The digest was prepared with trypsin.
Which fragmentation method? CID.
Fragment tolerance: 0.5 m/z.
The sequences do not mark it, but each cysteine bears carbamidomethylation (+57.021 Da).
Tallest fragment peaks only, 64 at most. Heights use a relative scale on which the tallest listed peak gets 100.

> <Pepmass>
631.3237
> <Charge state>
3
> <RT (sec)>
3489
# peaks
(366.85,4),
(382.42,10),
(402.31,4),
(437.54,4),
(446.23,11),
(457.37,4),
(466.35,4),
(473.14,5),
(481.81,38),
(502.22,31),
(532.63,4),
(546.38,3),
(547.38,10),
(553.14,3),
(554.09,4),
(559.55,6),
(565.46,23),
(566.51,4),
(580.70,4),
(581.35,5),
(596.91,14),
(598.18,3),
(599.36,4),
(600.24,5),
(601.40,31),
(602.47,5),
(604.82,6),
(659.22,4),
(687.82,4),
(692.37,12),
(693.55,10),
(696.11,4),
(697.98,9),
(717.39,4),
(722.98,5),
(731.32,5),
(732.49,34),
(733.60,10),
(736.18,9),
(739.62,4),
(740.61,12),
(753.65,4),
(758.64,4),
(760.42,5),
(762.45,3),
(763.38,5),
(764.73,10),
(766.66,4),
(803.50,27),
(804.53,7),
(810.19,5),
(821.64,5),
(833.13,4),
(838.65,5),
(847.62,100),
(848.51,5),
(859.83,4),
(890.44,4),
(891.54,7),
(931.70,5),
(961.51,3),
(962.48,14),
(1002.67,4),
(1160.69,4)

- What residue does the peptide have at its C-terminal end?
  The residue is arginine (R).

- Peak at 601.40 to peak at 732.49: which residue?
  Taking the difference yields 131.09, in agreement with methionine (M), residue mass 131.04.

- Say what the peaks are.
  502.22: y4
601.40: y5 +V
732.49: y6 +M
803.50: y7 +A
466.35: y8++ +Q
1002.67: y9 +A
697.98: y12++ +TYQ
847.62: y15++ +PSD
599.36: b6
762.45: b7 +Y
890.44: b8 +Q
961.51: b9 +A
1160.69: b11 +QA
602.47: y5 iso1
733.60: y6 iso1
804.53: y7 iso1

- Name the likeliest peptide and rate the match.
  VVPSDTYQAQAMVDIVR (0.99)

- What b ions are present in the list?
  b6, b7, b8, b9 and b11.

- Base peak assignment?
  The ion at m/z 847.62 is y15++, corresponding to the last 15 residues (PSDTYQAQAMVDIVR), charge 2+.

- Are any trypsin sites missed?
  None.

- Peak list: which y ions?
  y4, y5, y6, y7, y8, y9, y12 and y15.